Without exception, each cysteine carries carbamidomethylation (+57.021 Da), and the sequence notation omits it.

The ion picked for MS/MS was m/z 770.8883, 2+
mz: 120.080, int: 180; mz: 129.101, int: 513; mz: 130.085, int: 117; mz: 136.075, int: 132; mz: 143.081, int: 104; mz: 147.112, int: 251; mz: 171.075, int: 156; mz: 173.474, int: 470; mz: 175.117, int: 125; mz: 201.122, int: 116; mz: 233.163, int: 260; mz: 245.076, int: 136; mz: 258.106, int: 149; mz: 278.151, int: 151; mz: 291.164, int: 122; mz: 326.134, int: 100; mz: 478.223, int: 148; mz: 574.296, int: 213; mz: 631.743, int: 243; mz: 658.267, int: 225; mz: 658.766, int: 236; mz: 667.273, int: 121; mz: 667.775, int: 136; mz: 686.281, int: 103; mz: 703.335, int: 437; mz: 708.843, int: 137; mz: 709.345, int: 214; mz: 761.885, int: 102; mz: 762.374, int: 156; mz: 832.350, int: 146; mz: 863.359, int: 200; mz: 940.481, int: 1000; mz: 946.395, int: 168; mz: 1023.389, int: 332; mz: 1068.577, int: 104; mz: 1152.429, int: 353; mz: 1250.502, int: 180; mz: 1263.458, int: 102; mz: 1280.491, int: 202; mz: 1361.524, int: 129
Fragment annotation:
mz,ion
147.112,y1 +K
291.164,y3 +GS
574.296,y5 +PW
940.481,y9
1068.577,y10 +K
129.101,y1-H2O
130.085,y1-NH3
326.134,b3-H2O
201.122,a2
Top hit: EVDEKPAPTPWGSK - 0.90
Modifications: none; Chemical formula: C69H105N17O23; Error: +3.3 ppm; Share of listed intensity explained: 30%; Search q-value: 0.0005; Order taken from the database: E1-E4, P6-T9, P10-W11, G12-S13

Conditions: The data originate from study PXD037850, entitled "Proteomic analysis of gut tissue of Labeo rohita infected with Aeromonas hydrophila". The sample analysed here came from Labeo rohita. Proteomic comparison of intestine tissue of Labeo rohita (rohu) infected with Aeromonas hydrophila versus PBS-injected controls, sampled 48 hours after challenge. Label-free discovery proteomics on four pooled samples per group, with targeted SRM validation. Sample details: material: intestine tissue; treatment: vehicle (PBS injection); time: 48 hours post infection. Protease used: trypsin. Mass spectrometer: Orbitrap Fusion. Fragmentation method: HCD.